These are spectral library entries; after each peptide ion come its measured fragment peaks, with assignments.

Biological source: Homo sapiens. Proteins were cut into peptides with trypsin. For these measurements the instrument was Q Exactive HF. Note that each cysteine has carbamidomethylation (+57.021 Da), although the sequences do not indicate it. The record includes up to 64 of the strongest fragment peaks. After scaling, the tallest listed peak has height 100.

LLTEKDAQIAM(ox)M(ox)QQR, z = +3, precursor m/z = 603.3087
110.07 35
115.09 8
120.08 21
129.10 100
130.09 17
136.08 38
141.10 8
147.11 28
155.08 14
159.08 9
171.11 9
171.15 20
173.13 12
175.12 65 y_1
187.11 8
197.13 9
199.15 16
199.18 79 a_2
215.14 11
227.18 29 b_2
240.14 15
249.16 12
258.15 16
303.18 12 y_2
431.24 9 y_3
471.28 11
474.23 7
505.28 13
514.27 11 y_4-CH4SO
545.26 9
568.28 7
578.28 15 y_4
585.31 12
586.29 8
594.31 7
594.81 9
595.76 9
597.31 17 parent-H2O+++
601.33 13
644.33 12
661.31 25 y_5-CH4SO
668.35 23
673.31 12
681.39 14
725.31 19 y_5
729.39 8
732.35 42 y_12-NH3++
752.42 28
759.38 11 y_13-CH4SO++
771.42 7 b_7
781.43 8
786.40 11
791.38 11 y_13++
796.35 30 y_6
798.37 10
845.43 15 y_7-CH4SO
899.49 22 b_8
908.51 14
909.45 12
929.47 13
981.54 12
1009.56 41
1092.56 7
1159.55 8
Reliability: 0.99

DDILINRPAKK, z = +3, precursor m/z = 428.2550
110.07 34
112.09 10 R-NH3 immonium
115.09 30
120.08 27
127.09 47
129.10 100 y_1-H2O
130.09 42 y_1-NH3
133.04 12
136.08 61
143.12 8
147.11 61 y_1
155.08 38
157.13 17
158.09 15
159.09 14
165.02 23
175.12 59
185.06 35
185.13 9
197.13 10
199.18 29
201.12 17
203.07 20 a_2
204.08 13
212.10 8
215.05 14
231.06 21 b_2
232.08 13
244.17 47
252.05 10
312.21 8
322.19 93
333.19 24
360.20 11
399.22 12
410.22 14
413.77 25 y_7++
418.73 9
419.23 11
470.32 28 y_8++
497.28 16
498.35 12
508.25 17
527.28 10
543.30 23
544.32 11
546.31 10
567.35 10
577.26 9
587.33 9
623.28 37
624.28 47
643.36 23
651.27 16
664.30 15
673.36 20
680.43 14
699.39 15
700.39 61
713.44 25 y_6
744.40 25
784.31 8
793.51 13
826.53 21 y_7
Reliability: 0.99

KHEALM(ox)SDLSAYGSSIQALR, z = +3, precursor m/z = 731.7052
110.07 19 H immonium
120.08 28
129.07 5
129.10 29
130.09 6
131.08 5 internal SA-CO
136.08 69 Y immonium
147.11 13
155.08 6
157.13 4
159.08 7 internal SA
173.13 10 internal LS-CO
175.12 26 y_1
183.11 5 internal LS-H2O
201.12 9 internal LS
207.11 11 internal AY-CO
215.14 5
221.09 5 internal YG
226.16 5
235.11 5 internal AY
244.17 28
266.16 4 b_2
270.11 5
288.20 8 y_2
331.69 7
359.24 7 y_3
455.71 5 b_8-H2O++
464.72 27 b_8++
487.30 16 y_4
521.26 7 b_9++
555.77 14 b_10-H2O++
564.77 12 b_10++
568.30 4
579.33 7 b_5
591.29 7 b_11-H2O++
600.28 7
600.40 9
622.28 4
687.42 18 y_6
723.36 6
726.36 8 b_6
774.45 26 y_7
813.45 7 y_8-H2O
831.47 100 y_8
861.45 12
864.42 6 b_8-CH4SO
866.52 5
906.96 6
907.45 11
928.42 15 b_8
976.49 4
977.51 5 y_9-NH3
994.54 55 y_9
997.46 4
1041.51 8 b_9
1065.57 24 y_10
1110.53 6 b_10-H2O
1117.52 5
1128.52 5 b_10
1135.59 9 y_11-NH3
1136.57 4
1152.61 22 y_11
1181.55 5 b_11-H2O
1199.57 13 b_11
Reliability: 0.99

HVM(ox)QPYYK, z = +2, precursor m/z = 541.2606
110.07 100 H immonium
112.09 8
113.07 6
115.09 6
116.07 5
120.08 7
129.07 5
129.10 90 y_1-H2O
130.09 31 y_1-NH3
133.04 4
136.08 46 Y immonium
138.07 5
141.10 4
147.11 41 y_1
154.09 16
158.09 9
159.08 4
164.12 5
167.08 4
171.11 4
172.10 9
175.12 35
187.07 5
197.13 14
209.14 41 a_2
212.10 6
215.14 7
217.08 5
226.12 5 internal QP
233.13 7 internal PY-CO
237.14 21 b_2
240.14 5
244.17 4
256.62 5 b_4++
261.13 5 internal PY
272.17 5
274.19 4
276.10 4 internal M(ox)Q
288.19 6
302.16 5
310.18 19 y_2
448.23 8 b_4-CH4SO
509.27 12 parent-CH4SO++
512.23 31 b_4
513.23 6
523.28 5
527.34 5
531.77 6
532.27 13
546.29 4
570.29 20 y_4
571.29 7
680.35 5
681.33 6 y_5-NH3
698.35 5 y_5
708.36 6
732.44 5
744.34 6
772.35 12 b_6
781.39 12 y_6-CH4SO
789.37 9
845.39 7 y_6
880.46 10 y_7-CH4SO
944.46 6 y_7
Reliability: 0.99